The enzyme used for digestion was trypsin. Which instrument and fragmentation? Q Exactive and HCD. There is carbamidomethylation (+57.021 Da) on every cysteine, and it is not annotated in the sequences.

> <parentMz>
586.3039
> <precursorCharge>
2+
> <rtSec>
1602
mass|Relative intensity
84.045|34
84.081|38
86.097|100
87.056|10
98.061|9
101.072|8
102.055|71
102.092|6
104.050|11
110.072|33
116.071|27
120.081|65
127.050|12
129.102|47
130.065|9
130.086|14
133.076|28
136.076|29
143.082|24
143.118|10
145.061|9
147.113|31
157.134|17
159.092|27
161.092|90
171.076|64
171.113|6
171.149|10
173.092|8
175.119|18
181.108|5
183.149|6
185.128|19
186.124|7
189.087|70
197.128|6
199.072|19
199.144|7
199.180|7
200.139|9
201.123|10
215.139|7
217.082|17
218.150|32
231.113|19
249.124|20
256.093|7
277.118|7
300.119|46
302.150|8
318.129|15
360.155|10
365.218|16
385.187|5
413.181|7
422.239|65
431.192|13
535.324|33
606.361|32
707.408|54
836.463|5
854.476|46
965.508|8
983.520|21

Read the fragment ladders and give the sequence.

At charge 2+, a precursor m/z of 586.3039 gives a neutral mass of 1170.593 Da.

The y-ion series, read from the C-terminus, with a start of 19.018 (water plus a proton):
y1 147.113: +128.095 = K
y2 218.150: +71.037 = A
y3 365.218: +147.068 = F
y4 422.239: +57.021 = G
y5 535.324: +113.085 = L/I
y6 606.361: +71.037 = A
y7 707.408: +101.047 = T
y8 854.476: +147.068 = F
y9 983.520: +129.044 = E
How far from the last y ion to MH+? 188.08 = a gap (could be G + M, or S + T, in either order)

b series from the N-terminal end, starting value H+ (1.007):
b2 189.087: +188.080 = a gap (could be G + M, or S + T, in either order)
b3 318.129: +129.042 = E

That gives [188.080 Da]EFTALGFAK; these steps do not settle the rest. Each L may be isoleucine.

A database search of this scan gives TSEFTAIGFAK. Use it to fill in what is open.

TS weighs 188.080, for the gap of 188.080.
Calculated mass 1170.592 Da; observed 1170.593 Da.

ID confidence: secure, 99%
Annotation: y1 = 147.113, y2 = 218.150, y3 = 365.218, y4 = 422.239, y5 = 535.324, y6 = 606.361, y7 = 707.408, y8 = 854.476, y9 = 983.520, b2 = 189.087, b3 = 318.129, y1-H2O = 129.102, y1-NH3 = 130.086, y2-H2O = 200.139, y2-NH3 = 201.123, y8-H2O = 836.463, y9-H2O = 965.508, b2-H2O = 171.076, b3-H2O = 300.119, a2 = 161.092, IG-CO internal = 143.118, AI-CO internal = 157.134, IG internal = 171.113, TA internal = 173.092, AI internal = 185.128, SE-H2O internal = 199.072, SE internal = 217.082, FT-H2O internal = 231.113, FT internal = 249.124, EF internal = 277.118, Imm-E-H2O = 84.045, Imm-K-NH3 = 84.081, Imm-L/I = 86.097, Imm-E = 102.055, Imm-F = 120.081